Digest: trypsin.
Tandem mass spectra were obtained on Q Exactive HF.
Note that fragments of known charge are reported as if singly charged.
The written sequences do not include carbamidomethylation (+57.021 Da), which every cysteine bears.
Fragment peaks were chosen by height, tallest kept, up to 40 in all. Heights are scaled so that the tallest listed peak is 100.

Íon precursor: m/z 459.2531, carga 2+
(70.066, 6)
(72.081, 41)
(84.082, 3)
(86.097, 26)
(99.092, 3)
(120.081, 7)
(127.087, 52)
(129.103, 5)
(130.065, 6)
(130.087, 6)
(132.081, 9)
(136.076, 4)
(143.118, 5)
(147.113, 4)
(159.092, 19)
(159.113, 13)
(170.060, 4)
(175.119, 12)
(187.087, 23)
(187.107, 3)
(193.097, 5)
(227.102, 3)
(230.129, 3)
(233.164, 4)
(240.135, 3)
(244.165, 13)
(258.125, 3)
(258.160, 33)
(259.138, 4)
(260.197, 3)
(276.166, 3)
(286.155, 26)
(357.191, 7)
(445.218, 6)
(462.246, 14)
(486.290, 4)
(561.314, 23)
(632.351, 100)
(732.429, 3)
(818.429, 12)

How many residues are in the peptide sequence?
7 amino acid residues.

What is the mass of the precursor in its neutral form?
(m/z − 1.00728) × 2 = 916.492 Da.

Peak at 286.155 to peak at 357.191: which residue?
Spacing 71.036 -> alanine (A), residue mass 71.037.

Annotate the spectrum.
immonium V = 72.081, immonium W = 159.092, y1 = 175.119, WA-CO internal = 230.129, WA internal = 258.125, a2 = 258.160, y2-NH3 = 259.138, y2 = 276.166, b2 = 286.155, b3 = 357.191, y3-NH3 = 445.218, y3 = 462.246, y4 = 561.314, y5 = 632.351, y6 = 818.429

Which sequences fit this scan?
VWAVWTR
Posterior probability: 99%